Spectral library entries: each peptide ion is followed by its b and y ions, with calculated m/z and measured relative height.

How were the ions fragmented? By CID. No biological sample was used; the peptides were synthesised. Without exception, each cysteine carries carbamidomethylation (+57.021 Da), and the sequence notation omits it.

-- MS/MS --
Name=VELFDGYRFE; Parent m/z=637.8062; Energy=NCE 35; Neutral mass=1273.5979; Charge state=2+
|Product m/z|Int.|label|
|-----|-----|-----|
|229.118|400|b2|
|295.129|200|y2|
|342.202|340|b3|
|393.674|10|y6++|
|451.230|470|y3|
|467.209|20|y7++|
|489.271|180|b4|
|490.745|120|b8++|
|523.751|390|y8++|
|564.280|460|b9++|
|588.272|110|y9++|
|604.298|350|b5|
|614.293|270|y4|
|661.319|50|b6|
|671.315|649|y5|
|786.342|989|y6|
|824.383|190|b7|
|933.410|989|y7|
|980.484|440|b8|
|1046.494|999|y8|
|1127.552|140|b9|
|1175.537|40|y9|

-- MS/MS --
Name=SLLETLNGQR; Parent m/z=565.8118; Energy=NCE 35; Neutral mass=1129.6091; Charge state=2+
|Product m/z|Int.|label|
|-----|-----|-----|
|175.119|63|y1|
|201.123|190|b2|
|303.178|95|y2|
|314.207|206|b3|
|360.199|412|y3|
|409.212|32|y7++|
|443.250|317|b4|
|465.754|999|y8++|
|474.242|761|y4|
|522.296|32|y9++|
|544.298|238|b5|
|587.326|285|y5|
|657.382|301|b6|
|688.374|666|y6|
|771.425|206|b7|
|817.416|745|y7|
|828.446|63|b8|
|930.500|396|y8|
|956.505|127|b9|

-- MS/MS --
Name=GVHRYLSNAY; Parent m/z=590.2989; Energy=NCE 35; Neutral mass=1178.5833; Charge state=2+
|Product m/z|Int.|label|
|-----|-----|-----|
|182.081|10|y1|
|253.118|30|y2|
|294.156|20|b3|
|363.706|20|b6++|
|367.161|10|y3|
|407.222|20|b7++|
|443.725|20|y7++|
|450.257|60|b4|
|454.193|40|y4|
|464.243|230|b8++|
|499.762|999|b9++|
|512.254|230|y8++|
|567.277|30|y5|
|613.320|30|b5|
|726.405|280|b6|
|730.341|20|y6|
|813.437|40|b7|
|886.442|50|y7|
|927.480|40|b8|
|998.517|40|b9|
|1023.501|20|y8|

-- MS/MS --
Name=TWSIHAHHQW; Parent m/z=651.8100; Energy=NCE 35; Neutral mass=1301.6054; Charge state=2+
|Product m/z|Int.|label|
|-----|-----|-----|
|205.097|80|y1|
|288.134|130|b2|
|333.156|150|y2|
|348.677|20|b6++|
|375.166|100|b3|
|408.188|70|y6++|
|417.206|50|b7++|
|464.730|40|y7++|
|470.215|400|y3|
|485.736|170|b8++|
|488.250|40|b4|
|508.246|559|y8++|
|549.765|999|b9++|
|601.286|170|y9++|
|607.274|410|y4|
|625.309|410|b5|
|678.311|320|y5|
|696.346|110|b6|
|815.370|430|y6|
|833.405|250|b7|
|928.454|130|y7|
|970.464|549|b8|
|1015.486|240|y8|
|1098.523|170|b9|

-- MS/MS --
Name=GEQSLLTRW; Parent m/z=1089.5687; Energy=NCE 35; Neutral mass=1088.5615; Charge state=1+
|Product m/z|Int.|label|
|-----|-----|-----|
|628.330|10|b6|
|688.414|20|y5|
|729.378|20|b7|
|775.446|20|y6|
|885.479|230|b8|
|903.505|999|y7|

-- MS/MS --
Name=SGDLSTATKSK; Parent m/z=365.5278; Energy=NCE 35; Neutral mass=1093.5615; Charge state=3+
|Product m/z|Int.|label|
|-----|-----|-----|
|145.061|120|b2|
|147.113|20|y1|
|234.145|20|y2|
|260.088|120|b3|
|267.666|30|y5++|
|318.190|40|y6++|
|373.172|20|b4|
|418.248|330|y8++|
|431.219|20|b9++|
|460.204|30|b5|
|463.287|50|y4|
|474.735|30|b10++|
|475.761|999|y9++|
|504.272|509|y10++|
|534.325|60|y5|
|561.251|10|b6|
|635.372|20|y6|
|722.404|20|y7|

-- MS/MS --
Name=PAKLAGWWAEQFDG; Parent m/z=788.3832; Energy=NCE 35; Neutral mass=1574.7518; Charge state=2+
|Product m/z|Int.|label|
|-----|-----|-----|
|297.192|60|b3|
|338.135|30|y3|
|410.276|60|b4|
|455.750|20|b8++|
|466.193|60|y4|
|481.313|120|b5|
|538.335|80|b6|
|555.790|60|b10++|
|595.236|60|y5|
|619.819|130|b11++|
|666.273|100|y6|
|693.354|160|b12++|
|704.338|30|y12++|
|724.414|579|b7|
|739.857|30|y13++|
|750.867|999|b13++|
|852.352|360|y7|
|910.493|310|b8|
|981.531|210|b9|
|1038.432|60|y8|
|1095.453|110|y9|
|1110.573|250|b10|
|1166.490|40|y10|
|1238.632|170|b11|
|1279.574|50|y11|
|1407.669|30|y12|

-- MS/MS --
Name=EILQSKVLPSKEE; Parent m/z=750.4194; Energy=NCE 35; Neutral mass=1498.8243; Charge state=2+
|Product m/z|Int.|label|
|-----|-----|-----|
|243.134|20|b2|
|277.103|20|y2|
|356.218|20|b3|
|405.198|80|y3|
|484.277|60|b4|
|492.230|40|y4|
|571.309|260|b5|
|572.814|40|y10++|
|589.283|999|y5|
|612.372|60|b11++|
|629.356|260|y11++|
|676.893|400|b12++|
|685.898|200|y12++|
|699.404|60|b6|
|702.367|460|y6|
|798.472|220|b7|
|801.435|120|y7|
|911.556|739|b8|
|929.530|100|y8|
|1008.609|60|b9|
|1016.562|260|y9|
|1095.641|40|b10|
|1144.621|80|y10|
|1223.736|100|b11|
|1257.705|100|y11|

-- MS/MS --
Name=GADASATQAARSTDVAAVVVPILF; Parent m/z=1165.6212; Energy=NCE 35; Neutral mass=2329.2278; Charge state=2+
|Product m/z|Int.|label|
|-----|-----|-----|
|489.307|919|y4|
|588.376|859|y5|
|652.297|10|b14++|
|687.444|240|y6|
|702.305|80|b8|
|737.350|130|b16++|
|743.935|10|y14++|
|773.342|410|b9|
|779.454|10|y15++|
|786.512|140|y7|
|814.972|20|y16++|
|822.403|819|b18++|
|844.380|10|b10|
|857.549|100|y8|
|871.937|999|b19++|
|879.001|20|y17++|
|921.471|679|b20++|
|928.587|130|y9|
|929.525|80|y18++|
|969.998|40|b21++|
|1000.481|90|b11|
|1008.560|30|y20++|
|1026.540|150|b22++|
|1027.655|40|y10|
|1083.082|320|b23++|
|1087.513|30|b12|
|1101.592|30|y22++|
|1142.682|20|y11|
|1188.560|50|b13|
|1303.587|90|b14|
|1330.762|10|y13|
|1402.656|420|b15|
|1473.693|220|b16|
|1486.863|20|y14|
|1544.730|290|b17|
|1643.798|809|b18|
|1742.867|999|b19|
|1841.935|789|b20|

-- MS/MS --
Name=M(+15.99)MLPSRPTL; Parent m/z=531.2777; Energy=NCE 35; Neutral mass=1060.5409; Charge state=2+
|Product m/z|Int.|label|
|-----|-----|-----|
|233.150|20|y2|
|279.083|400|b2|
|330.202|70|y3|
|392.167|490|b3|
|457.760|10|y8++|
|465.730|250|b8++|
|486.303|20|y4|
|573.336|30|y5|
|670.388|999|y6|
|732.353|100|b6|
|783.472|509|y7|
|930.454|20|b8|